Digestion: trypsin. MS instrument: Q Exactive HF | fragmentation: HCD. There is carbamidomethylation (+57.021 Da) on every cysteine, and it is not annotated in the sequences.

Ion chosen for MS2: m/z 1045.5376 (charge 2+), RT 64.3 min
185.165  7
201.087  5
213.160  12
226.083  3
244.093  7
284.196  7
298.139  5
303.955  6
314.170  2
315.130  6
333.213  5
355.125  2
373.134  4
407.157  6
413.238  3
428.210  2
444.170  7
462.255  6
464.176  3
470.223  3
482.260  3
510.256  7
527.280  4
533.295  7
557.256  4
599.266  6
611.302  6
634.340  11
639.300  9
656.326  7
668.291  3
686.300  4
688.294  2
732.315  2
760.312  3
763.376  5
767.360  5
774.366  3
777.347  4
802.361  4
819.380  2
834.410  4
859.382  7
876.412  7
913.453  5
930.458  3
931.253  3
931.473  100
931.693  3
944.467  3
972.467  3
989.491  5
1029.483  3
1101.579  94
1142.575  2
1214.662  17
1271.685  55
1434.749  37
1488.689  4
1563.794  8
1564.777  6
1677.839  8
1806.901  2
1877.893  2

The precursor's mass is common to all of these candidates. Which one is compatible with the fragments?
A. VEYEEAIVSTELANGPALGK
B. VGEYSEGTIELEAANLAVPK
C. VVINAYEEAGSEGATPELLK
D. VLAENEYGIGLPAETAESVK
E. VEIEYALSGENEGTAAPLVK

Final answer: D, VLAENEYGIGLPAETAESVK. Matched b and y ions by option: 1 for A, 0 for B, 2 for C, 23 for D and 1 for E.

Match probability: 99%
Labelled peaks: [(931.473, "y_9"), (1101.579, "y_11"), (1271.685, "y_13"), (1434.749, "y_14"), (1214.662, "y_12"), (213.160, "b_2"), (634.340, "y_6"), (639.300, "b_6-NH3"), (1677.839, "y_16"), (1563.794, "y_15"), (656.326, "b_6"), (510.256, "b_5-NH3"), (244.093, "int(EN)"), (185.165, "a_2"), (876.412, "b_8"), (859.382, "b_8-NH3"), (444.170, "int(AENE)"), (533.295, "y_5"), (284.196, "b_3"), (315.130, "int(AEN)"), (599.266, "int(PAETAE)"), (462.255, "y_4"), (407.157, "int(NEY)"), (913.453, "y_9-H2O"), (298.139, "int(PAE)"), (333.213, "y_3"), (201.087, "int(AE)"), (989.491, "b_9"), (763.376, "y_7"), (373.134, "int(ENE)"), (834.410, "y_8"), (527.280, "b_5"), (802.361, "b_7-NH3"), (413.238, "b_4"), (972.467, "b_9-NH3"), (464.176, "int(NEYG)"), (1029.483, "b_10-NH3"), (930.458, "y_18-H2O++"), (226.083, "int(EN-H2O)"), (470.223, "int(PAETA)"), (819.380, "b_7"), (1877.893, "y_18"), (1142.575, "b_11-NH3"), (355.125, "int(ENE-H2O)"), (1806.901, "y_17"), (314.170, "int(LAE)")]